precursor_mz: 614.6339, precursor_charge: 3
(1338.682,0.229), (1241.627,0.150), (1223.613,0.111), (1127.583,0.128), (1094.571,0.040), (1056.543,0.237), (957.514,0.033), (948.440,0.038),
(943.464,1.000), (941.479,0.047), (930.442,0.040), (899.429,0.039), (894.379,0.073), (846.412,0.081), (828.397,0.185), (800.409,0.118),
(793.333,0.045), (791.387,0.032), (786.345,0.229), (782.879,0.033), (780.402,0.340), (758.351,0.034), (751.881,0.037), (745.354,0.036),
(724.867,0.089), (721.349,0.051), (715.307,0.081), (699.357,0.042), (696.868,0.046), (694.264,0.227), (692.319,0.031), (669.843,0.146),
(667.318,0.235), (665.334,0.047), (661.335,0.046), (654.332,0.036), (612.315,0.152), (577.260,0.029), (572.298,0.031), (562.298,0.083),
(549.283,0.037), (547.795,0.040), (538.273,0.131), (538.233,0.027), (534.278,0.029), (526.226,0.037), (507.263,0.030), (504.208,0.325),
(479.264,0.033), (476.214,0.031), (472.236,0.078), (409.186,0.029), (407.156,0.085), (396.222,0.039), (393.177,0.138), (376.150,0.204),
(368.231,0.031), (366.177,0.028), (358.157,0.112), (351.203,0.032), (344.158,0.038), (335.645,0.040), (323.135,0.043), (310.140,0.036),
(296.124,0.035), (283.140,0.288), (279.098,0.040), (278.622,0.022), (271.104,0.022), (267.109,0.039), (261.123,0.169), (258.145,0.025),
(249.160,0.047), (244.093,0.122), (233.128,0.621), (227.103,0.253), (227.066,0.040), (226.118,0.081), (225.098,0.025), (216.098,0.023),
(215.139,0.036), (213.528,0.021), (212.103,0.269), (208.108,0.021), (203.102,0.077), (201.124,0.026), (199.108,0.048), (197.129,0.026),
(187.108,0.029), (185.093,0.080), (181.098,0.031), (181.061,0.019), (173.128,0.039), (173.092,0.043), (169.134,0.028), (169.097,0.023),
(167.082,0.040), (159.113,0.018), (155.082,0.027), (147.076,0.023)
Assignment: PYDQPNAIYIERHEP 0.99
Formula: C83H120N22O26
Calculated monoisotopic mass: 1840.8744 Da
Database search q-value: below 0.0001
Source protein: Sortilin-related receptor (Sorl1, O88307)
Location: 257-271
Protein's organism: Mus musculus
Peak annotations: 538.273 [y4]; 667.318 [y5]; 780.402 [y6]; 943.464 [y7]; 472.236 [y7++]; 1056.543 [y8]; 1127.583 [y9]; 1241.627 [y10]; 1338.682 [y11]; 669.843 [y11++]; 791.387 [y13++]; 261.123 [b2]; 376.150 [b3]; 504.208 [b4]; 715.307 [b6]; 786.345 [b7]; 899.429 [b8]; 227.103 [y2-H2O]; 1223.613 [y10-H2O]; 612.315 [y10-H2O++]; 661.335 [y11-NH3++]; 724.867 [y12-H2O++]; 782.879 [y13-NH3++]; 233.128 [a2]; 476.214 [a4]; 758.351 [a7]; 212.103 [int. PN]; 216.098 [int. DQ-CO]; 226.118 [int. QP]; 244.093 [int. DQ]; 267.109 [int. HE]; 279.098 [int. YD]; 283.140 [int. PNA]; 396.222 [int. PNAI]; 407.156 [int. YDQ]; 562.298 [int. YIER]

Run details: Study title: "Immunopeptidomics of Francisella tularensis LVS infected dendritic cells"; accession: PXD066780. MHC-II (I-Ab) complexes were immunoprecipitated with Y-3P antibody, acid-eluted and cleaned by SCX and C18 solid-phase extraction. Bacterial pellets were lysed in SDC and digested with Lys-C/trypsin. Nano-LC C18 reversed phase with positive-mode HCD DDA on a Q Exactive. The experiment did not involve protease digestion of the sample. Mass spectrometer used: Q Exactive.